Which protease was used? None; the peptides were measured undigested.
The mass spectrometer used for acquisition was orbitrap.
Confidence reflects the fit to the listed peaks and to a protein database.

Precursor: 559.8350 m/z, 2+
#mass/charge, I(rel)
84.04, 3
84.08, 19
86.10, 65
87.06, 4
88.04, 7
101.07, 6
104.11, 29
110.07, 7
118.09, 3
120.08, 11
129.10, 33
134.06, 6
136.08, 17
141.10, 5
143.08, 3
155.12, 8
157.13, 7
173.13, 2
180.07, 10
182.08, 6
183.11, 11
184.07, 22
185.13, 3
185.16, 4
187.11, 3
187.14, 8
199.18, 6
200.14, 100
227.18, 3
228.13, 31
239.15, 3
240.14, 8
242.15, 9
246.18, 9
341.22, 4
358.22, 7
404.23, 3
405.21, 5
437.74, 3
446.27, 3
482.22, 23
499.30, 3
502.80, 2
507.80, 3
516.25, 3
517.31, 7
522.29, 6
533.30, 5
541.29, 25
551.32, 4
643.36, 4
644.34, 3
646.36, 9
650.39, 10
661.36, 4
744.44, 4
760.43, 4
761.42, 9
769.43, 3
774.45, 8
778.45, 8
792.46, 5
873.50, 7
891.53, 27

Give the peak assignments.
118.09: y1+ | 246.18: y2+ | 522.29: y4+ | 650.39: y5+ | 778.45: y6+ | 891.53: y7+ | 446.27: y7++ | 228.13: b2+ | 341.22: b3+ | 744.44: b6+ | 760.43: y6-H2O+ | 761.42: y6-NH3+ | 87.06: a1+ | 200.14: a2+ | 551.32: precursor-NH3++ | 199.18: int II-CO | 227.18: int II | 242.15: int IQ | 404.23: int QKF | 405.21: int KFE | 517.31: int IQKF | 84.04: imm E-H2O | 84.08: imm K-NH3 | 86.10: imm L/I | 101.07: imm Q | 120.08: imm F

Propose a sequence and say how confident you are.
NIIQKFEKV (99%)

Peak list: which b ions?
b2, b3 and b6.

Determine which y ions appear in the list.
y1, y2, y4, y5, y6 and y7.

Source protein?
Beta-galactosidase (GLB1, P16278), residues 352 to 360.

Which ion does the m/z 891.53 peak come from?
That's y7+ at m/z 891.53, in other words the last 7 residues (IQKFEKV), charge 1+.